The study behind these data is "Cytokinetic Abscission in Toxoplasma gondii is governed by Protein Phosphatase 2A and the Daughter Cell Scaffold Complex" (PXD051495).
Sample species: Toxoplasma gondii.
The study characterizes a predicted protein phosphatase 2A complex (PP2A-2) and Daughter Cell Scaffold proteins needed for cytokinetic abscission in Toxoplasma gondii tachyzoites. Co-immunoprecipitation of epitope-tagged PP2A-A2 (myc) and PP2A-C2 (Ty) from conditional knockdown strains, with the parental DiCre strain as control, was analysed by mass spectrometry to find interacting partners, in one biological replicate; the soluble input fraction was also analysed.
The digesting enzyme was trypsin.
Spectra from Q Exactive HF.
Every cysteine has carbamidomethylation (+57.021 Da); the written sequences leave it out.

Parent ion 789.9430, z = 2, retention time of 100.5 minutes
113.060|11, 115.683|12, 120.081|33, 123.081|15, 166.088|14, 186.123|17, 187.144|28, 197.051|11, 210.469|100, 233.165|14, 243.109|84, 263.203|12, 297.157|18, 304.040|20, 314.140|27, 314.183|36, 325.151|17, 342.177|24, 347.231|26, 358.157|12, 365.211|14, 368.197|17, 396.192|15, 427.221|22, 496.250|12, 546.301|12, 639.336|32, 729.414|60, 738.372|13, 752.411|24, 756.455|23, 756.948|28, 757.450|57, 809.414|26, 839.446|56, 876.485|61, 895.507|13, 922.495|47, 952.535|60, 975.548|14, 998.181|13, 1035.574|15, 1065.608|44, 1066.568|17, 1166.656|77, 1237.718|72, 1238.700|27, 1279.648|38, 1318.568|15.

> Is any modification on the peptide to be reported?
No modification to report.

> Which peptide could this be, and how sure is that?
AGNVATLISLYESLK
Assignment confidence: 99%

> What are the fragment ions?
y3 at 347.231, y5 at 639.336, y6 at 752.411, y7 at 839.446, y8 at 952.535, y9 at 1065.608, y10 at 1166.656, y11 at 1237.718, b3 at 243.109, b4 at 342.177, b4-NH3 at 325.151, b5-NH3 at 396.192, b6-H2O at 496.250, a4 at 314.183

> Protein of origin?
Anonymous antigen-1, putative (TGME49_312630, S8ERI9), residues 940 to 954.